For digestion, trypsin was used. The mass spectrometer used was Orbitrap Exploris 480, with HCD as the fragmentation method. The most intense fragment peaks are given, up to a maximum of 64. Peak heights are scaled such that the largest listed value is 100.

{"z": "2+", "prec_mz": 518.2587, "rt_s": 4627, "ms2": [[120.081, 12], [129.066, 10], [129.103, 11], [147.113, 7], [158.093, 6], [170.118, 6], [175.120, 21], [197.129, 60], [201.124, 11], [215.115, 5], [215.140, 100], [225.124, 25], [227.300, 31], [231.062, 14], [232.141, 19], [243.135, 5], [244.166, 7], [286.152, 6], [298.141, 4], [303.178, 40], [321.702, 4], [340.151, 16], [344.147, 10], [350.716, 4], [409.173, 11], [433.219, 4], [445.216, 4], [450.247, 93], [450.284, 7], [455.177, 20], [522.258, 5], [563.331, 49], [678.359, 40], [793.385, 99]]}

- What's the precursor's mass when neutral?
  (m/z − 1.00728) × 2 = 1034.503 Da.

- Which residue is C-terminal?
  Arginine (R).

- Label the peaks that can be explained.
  {"y1": 175.120, "y2": 232.141, "y3": 303.178, "y4": 450.247, "y5": 563.331, "y6": 678.359, "y7": 793.385, "b2": 243.135, "y1-17": 158.093, "y2-17": 215.115, "y3-17": 286.152, "y4-17": 433.219, "b2-18": 225.124, "b3-18": 340.151, "b4-18": 455.177, "a2": 215.140, "AG internal": 129.066, "DD internal": 231.062, "IDD internal": 344.147, "immonium F": 120.081}

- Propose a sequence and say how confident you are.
  EIDDIFAGR
Confidence: very strong, 99%
Other possibilities: nothing close

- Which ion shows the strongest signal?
  m/z 215.140 is a2: the first 2 residues (EI), charge 1+, minus CO.